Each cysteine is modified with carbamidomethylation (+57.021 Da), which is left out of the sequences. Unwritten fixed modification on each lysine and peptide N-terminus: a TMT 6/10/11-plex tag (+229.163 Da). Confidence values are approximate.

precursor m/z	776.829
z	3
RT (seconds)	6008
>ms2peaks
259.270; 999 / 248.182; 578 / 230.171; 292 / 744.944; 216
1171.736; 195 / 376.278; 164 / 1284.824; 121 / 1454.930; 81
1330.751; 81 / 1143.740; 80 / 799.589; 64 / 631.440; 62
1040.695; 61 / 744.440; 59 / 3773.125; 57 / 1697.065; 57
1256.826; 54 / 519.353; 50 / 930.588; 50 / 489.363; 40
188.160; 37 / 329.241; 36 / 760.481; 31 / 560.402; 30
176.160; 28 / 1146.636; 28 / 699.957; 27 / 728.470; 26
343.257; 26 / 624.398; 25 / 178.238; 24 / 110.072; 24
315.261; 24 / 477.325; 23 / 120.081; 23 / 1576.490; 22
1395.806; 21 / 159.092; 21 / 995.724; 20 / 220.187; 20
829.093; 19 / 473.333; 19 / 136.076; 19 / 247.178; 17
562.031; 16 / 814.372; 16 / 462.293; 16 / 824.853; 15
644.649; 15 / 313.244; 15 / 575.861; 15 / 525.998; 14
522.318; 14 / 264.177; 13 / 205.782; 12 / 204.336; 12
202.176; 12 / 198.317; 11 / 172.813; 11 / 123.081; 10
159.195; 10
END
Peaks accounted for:
* 230.171 = cleaved tag
* 329.241 = b1
* 376.278 = y1
* 489.363 = y2
* 560.402 = y3
* 631.440 = y4
* 760.481 = y5
* 799.589 = b3
* 930.588 = y7
* 1040.695 = b6
* 1143.740 = a7
* 1171.736 = b7
* 1256.826 = a8
* 1284.824 = b8
* 1454.930 = b10
* 1697.065 = b12
Proposed sequence: VLKPSGMLIGIEAALK at M+1
Confidence: firm
Chemical formula: C99[13C]12H194N21[15N]3O26S | Monoisotopic mass: 2326.4630 Da | Intensity explained: 34% | Cleavages seen: 12 of 15 | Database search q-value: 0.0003 | From protein: Uncharacterized methyltransferase YodH (yodH, O34954) | Protein positions: 125-140 | Organism: Bacillus subtilis | Order not fixed by the main ion series: L2-K3, P4-G6

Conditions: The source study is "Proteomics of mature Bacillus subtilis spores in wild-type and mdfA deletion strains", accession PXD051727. The specimen is from Bacillus subtilis PY79. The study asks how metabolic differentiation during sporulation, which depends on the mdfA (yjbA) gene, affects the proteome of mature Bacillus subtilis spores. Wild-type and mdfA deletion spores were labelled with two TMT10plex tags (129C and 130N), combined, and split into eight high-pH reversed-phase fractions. Conditions of this sample: strain: PY79; material: mature spores; extract: high pH reversed-phase peptide fraction; fraction: 8. Enzyme used for proteolysis: trypsin. Measured on Orbitrap Fusion.